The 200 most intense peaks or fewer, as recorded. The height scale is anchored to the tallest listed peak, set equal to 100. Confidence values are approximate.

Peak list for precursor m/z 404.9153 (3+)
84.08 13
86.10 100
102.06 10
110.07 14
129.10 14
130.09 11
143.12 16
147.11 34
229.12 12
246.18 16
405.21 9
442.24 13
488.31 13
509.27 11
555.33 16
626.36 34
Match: AVRDIAVELVK
Confidence in the match: high, 99%
Modifications: none
Molecular formula: C54H97N15O16
Monoisotopic mass: 1211.7238 Da
Mass error: +0.2 ppm
Share of listed intensity explained: 90%
Cleavages seen: 6 of 10
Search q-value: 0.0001
Precursor neutral mass: 1211.724 Da
Residues the ladder does not order: A1-D4, E8-L9
Labelled peaks: Imm-L/I at 86.10; y1+ at 147.11; b6+ at 626.36; a2+ at 143.12; b5+ at 555.33; y2+ at 246.18; y1-H2O+ at 129.10; Imm-K-NH3 at 84.08; b4+ at 442.24; y4+ at 488.31; int. DI at 229.12; y1-NH3+ at 130.09; Imm-E at 102.06

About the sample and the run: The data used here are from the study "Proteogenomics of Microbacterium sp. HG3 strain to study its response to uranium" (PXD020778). The biological source of the sample is Microbacterium sp. Recorded for this sample: strain: HG3. Protease used: trypsin. The measurements were made on Q Exactive HF.